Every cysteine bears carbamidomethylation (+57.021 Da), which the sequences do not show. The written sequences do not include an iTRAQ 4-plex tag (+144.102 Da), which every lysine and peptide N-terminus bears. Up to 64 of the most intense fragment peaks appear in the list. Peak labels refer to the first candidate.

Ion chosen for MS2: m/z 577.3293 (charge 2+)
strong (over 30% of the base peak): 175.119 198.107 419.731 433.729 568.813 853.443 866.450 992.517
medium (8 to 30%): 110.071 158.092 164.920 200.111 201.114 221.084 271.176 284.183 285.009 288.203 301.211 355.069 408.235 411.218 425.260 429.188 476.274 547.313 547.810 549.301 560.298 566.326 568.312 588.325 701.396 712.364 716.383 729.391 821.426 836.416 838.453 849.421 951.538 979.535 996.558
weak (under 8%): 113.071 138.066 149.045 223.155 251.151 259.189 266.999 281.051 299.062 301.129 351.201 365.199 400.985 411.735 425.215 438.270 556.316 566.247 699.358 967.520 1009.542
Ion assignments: {"175.12": "y1", "568.81": "prec-NH3²⁺", "853.44": "y6", "433.73": "b5²⁺", "866.45": "b5", "951.54": "a6", "110.07": "H immonium", "729.39": "b4", "716.38": "y5", "701.40": "a4", "588.33": "y4", "712.36": "b4-NH3", "979.54": "b6", "838.45": "a5", "549.30": "b3-NH3", "849.42": "b5-NH3", "408.24": "y3-NH3", "836.42": "y6-NH3", "301.21": "b1", "271.18": "y2-NH3", "288.20": "y2", "425.26": "y3", "566.33": "b3", "158.09": "y1-NH3", "429.19": "internal HQY", "425.22": "b5-NH3²⁺", "251.15": "internal HI", "223.16": "internal HI-CO", "566.25": "internal HQYH", "365.20": "b4²⁺", "438.27": "b2", "699.36": "y5-NH3", "301.13": "internal YH"}
Putative peptide: RHQYHIR
P(correct): 90%
Elemental formula: C48[13C]3H80N19[15N]O11; Monoisotopic mass: 1152.6386 Da; Precursor error: +4.7 ppm; Bond coverage: 6 of 6; Observed mass: 1152.644 Da

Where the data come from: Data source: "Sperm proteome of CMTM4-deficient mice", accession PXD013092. The biological material was derived from Mus musculus. Sample conditions: material: sperm; itraq mix: Cmtm4 knockout and wild type. Digestion was done with trypsin. Data were collected on Q Exactive.